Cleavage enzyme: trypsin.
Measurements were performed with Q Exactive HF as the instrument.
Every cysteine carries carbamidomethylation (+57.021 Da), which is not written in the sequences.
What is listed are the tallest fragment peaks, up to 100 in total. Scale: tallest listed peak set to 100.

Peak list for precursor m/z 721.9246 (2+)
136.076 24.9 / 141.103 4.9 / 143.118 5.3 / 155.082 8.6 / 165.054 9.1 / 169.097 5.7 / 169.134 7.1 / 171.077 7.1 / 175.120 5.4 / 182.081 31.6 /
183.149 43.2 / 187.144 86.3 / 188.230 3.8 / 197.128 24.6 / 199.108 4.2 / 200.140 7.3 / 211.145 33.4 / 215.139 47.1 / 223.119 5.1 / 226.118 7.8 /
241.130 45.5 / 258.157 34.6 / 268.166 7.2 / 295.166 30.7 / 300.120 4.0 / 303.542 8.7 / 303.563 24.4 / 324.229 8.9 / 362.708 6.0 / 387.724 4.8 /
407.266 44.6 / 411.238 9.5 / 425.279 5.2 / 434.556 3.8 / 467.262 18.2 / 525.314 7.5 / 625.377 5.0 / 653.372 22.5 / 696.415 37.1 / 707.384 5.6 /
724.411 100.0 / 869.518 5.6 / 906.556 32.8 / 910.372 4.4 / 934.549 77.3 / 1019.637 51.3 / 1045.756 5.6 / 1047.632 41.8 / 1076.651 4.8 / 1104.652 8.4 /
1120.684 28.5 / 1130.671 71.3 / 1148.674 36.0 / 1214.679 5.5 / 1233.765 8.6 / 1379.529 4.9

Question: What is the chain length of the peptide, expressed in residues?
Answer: Residue count: 13.

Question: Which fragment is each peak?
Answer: 136.076 = Imm-Y | 141.103 = int. AP-CO | 155.082 = int. PG | 169.097 = int. AP | 182.081 = y1+ | 183.149 = int. PL-CO | 187.144 = int. LT-CO | 197.128 = int. LT-H2O | 211.145 = int. PL | 215.139 = int. LT | 241.130 = b2-NH3+ | 258.157 = b2+ | 268.166 = int. PGL | 295.166 = y2+ | 324.229 = int. PLL | 362.708 = b7++ | 411.238 = b8++ | 425.279 = int. PLLT | 467.262 = int. PGLQA | 525.314 = b5+ | 625.377 = a6+ | 653.372 = b6+ | 696.415 = a7+ | 707.384 = b7-NH3+ | 724.411 = b7+ | 906.556 = a9+ | 934.549 = b9+ | 1019.637 = a10+ | 1047.632 = b10+ | 1120.684 = a11+ | 1130.671 = b11-H2O+ | 1148.674 = b11+

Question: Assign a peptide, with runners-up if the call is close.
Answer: TRPGLQAPLLTLY (confident)

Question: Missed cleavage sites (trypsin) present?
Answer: It has none.

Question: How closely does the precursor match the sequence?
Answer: Calculated m/z 721.9219 implies an error of +3.7 ppm.

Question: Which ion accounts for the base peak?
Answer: m/z 724.411 is due to b7+, that is, the first 7 residues (TRPGLQA), charge 1+.